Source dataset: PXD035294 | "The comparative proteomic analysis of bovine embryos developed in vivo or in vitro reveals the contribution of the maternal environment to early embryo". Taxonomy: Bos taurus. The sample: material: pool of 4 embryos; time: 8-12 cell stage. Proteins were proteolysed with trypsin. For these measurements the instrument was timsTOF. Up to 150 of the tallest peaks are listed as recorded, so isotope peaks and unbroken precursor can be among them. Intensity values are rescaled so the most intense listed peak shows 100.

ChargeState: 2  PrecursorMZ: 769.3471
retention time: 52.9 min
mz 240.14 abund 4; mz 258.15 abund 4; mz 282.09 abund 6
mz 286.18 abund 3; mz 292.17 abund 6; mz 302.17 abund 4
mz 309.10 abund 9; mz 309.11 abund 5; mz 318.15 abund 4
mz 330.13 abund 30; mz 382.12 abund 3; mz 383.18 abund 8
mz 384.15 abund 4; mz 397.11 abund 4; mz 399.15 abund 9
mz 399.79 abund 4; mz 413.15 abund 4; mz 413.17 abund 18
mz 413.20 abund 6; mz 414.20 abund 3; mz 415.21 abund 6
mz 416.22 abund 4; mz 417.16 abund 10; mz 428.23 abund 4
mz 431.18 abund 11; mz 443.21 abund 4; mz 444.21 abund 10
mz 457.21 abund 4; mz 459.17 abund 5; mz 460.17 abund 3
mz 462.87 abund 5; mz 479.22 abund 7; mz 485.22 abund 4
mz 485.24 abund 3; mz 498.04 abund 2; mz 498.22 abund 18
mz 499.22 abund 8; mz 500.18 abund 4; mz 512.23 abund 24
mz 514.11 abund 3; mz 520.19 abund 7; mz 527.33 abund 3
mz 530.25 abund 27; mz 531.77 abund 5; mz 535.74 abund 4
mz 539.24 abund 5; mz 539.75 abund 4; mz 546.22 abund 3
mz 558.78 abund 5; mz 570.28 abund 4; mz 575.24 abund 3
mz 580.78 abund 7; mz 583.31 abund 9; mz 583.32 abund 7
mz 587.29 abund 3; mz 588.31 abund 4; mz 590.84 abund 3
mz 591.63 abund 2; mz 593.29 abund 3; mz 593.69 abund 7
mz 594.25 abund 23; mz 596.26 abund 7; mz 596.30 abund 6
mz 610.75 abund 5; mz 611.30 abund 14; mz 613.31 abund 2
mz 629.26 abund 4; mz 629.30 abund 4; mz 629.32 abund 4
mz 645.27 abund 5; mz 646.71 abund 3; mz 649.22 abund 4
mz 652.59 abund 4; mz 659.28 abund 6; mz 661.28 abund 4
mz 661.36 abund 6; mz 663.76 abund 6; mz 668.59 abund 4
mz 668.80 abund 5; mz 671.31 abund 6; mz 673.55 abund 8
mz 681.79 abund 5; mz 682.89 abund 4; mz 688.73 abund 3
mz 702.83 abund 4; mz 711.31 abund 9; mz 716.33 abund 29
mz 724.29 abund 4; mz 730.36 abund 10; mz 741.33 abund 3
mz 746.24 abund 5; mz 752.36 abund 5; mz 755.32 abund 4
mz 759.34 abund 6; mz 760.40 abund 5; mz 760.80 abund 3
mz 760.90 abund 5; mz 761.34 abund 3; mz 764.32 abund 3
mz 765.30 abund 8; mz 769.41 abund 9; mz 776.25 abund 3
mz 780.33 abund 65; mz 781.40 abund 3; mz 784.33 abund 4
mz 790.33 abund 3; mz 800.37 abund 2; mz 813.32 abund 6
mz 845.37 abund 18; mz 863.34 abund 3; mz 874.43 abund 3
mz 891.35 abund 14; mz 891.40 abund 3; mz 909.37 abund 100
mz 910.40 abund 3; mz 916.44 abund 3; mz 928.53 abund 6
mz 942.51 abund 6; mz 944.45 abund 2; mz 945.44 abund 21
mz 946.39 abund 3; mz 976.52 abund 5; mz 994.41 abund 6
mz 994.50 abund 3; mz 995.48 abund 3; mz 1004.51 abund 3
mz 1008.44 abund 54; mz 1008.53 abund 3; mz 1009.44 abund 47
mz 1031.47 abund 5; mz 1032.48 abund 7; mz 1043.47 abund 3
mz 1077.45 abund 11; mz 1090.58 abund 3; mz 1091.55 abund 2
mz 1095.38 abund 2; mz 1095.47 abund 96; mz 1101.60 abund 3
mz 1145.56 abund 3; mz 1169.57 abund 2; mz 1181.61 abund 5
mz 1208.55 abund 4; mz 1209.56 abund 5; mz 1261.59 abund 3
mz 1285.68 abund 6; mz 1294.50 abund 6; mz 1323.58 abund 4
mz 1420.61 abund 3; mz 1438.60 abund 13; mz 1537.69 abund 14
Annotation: y5+ 479.22, y6+ +D 594.25, y7+ +W 780.33, y8+ +E 909.37, y9+ +V 1008.44, y10+ +S 1095.47, y11+ +L 1208.55, y12+ +D 1323.58, y13+ +D 1438.60, b3+ +VDD 330.13, b4+ +L 443.21, b5+ +S 530.25, b6+ +V 629.32, b8+ +EW 944.45, y7-CH4SO+ 716.33, y8-CH4SO+ 845.37, y8-H2O+ 891.35, y10-CH4SO+ 1031.47, y10-H2O+ 1077.45, y10-H2O++ 539.24, y13-H2O+ 1420.61, y13-NH3++ 711.31, b5-H2O+ 512.23, b6-H2O+ 611.30, a4+ 415.21, a8+ 916.44, internal DDLS 431.18, internal WDAM[Oxidation] 520.19, y9+ isotope 1009.44, y11+ isotope 1209.56
Candidates:
- VDDLSVEWDAM[Oxidation]GGK, firm, 99%
Modified residues: oxidation on M11; Chemical formula: C65H100N16O25S; Precursor error: +2.0 ppm; Share of listed intensity explained: 52%; Bonds covered: 9 of 13; Protein match: Fibronectin type III and SPRY domain-containing protein 1 (FSD1, Q05B84); Protein positions: 283-296; Neutral mass: 1536.680 Da